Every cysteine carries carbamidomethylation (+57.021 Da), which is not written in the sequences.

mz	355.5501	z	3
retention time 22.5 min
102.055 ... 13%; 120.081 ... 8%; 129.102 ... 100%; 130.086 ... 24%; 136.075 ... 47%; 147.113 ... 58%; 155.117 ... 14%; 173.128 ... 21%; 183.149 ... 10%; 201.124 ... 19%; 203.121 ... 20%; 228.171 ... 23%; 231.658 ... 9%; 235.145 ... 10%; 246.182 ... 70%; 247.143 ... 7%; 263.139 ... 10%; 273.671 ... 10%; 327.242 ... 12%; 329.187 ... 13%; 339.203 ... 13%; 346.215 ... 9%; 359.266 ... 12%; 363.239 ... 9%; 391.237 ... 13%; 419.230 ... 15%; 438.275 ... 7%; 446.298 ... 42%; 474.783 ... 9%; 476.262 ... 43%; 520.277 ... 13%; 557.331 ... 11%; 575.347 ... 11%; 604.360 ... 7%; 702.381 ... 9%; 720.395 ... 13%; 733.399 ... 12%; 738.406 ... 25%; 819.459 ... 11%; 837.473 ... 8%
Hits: {"VKVYESIVK": "99%"}
Chemical formula: C50H85N11O14 | Precursor mass error: +0.7 ppm | Backbone bonds with an ion: 7 of 8 | Protein match: DNA-directed RNA polymerase subunit beta (rpoB, A0A0D8FWV3) | Species: Ferrimicrobium acidiphilum | Precursor neutral mass: 1063.628 Da | Residues the ladder does not order: V1-K2
Labelled peaks: 102.055 imm(E), 129.102 y1-H2O, 130.086 y1-NH3, 136.075 imm(Y), 147.113 y1, 155.117 b3-H2O^2+, 173.128 internal SI-CO, 201.124 internal SI, 228.171 b2, 235.145 internal VY-CO, 246.182 y2, 263.139 internal VY, 327.242 b3, 359.266 y3, 391.237 internal KVY, 446.298 y4, 520.277 internal KVYE, 557.331 y5-H2O, 575.347 y5, 720.395 y6-H2O, 738.406 y6, 819.459 b7, 837.473 y7

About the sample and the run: The sample is from Ferrimicrobium acidiphilum DSM 19497. Experimental condition: strain: DSM 19497; material: cells. Enzymatic digestion was performed using trypsin. Spectra were recorded on Orbitrap Fusion using HCD fragmentation.